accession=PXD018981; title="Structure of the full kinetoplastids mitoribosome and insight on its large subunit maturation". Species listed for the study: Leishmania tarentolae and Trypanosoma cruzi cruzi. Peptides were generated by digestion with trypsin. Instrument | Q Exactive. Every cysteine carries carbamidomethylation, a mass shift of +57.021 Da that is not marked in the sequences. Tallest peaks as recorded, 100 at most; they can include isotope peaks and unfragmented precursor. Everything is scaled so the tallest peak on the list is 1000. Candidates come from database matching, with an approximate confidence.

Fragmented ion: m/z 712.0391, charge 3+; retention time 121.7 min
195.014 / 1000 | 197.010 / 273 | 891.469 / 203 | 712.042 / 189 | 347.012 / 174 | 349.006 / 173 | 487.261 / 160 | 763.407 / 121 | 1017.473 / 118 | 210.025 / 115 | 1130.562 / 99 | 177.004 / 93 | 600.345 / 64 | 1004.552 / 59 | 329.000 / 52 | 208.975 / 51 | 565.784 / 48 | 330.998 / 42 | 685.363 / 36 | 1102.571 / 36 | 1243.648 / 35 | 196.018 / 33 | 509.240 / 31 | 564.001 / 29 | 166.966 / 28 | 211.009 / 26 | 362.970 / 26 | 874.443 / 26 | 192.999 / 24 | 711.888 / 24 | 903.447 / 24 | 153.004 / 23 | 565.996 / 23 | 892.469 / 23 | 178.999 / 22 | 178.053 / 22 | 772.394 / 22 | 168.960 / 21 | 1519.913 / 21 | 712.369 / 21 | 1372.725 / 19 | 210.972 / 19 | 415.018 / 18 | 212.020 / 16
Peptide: ASERLQSMNLIQYIPQSR
Est. probability: 99%
Chemical formula: C91H152N28O29S; Calculated mass: 2133.1001 Da; Bonds covered: 8 of 17; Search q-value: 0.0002; Stretches of unproven order: A1-Q6, M8-N9, P15-R18
Peak identities: [(487.261, "y4"), (600.345, "y5"), (763.407, "y6"), (891.469, "y7"), (1004.552, "y8"), (685.363, "b6"), (772.394, "b7"), (1017.473, "b9"), (509.240, "b9^2"), (1130.562, "b10"), (565.784, "b10^2"), (1243.648, "b11"), (874.443, "y7-17"), (1102.571, "a10"), (712.042, "p^3"), (892.469, "y7 iso1")]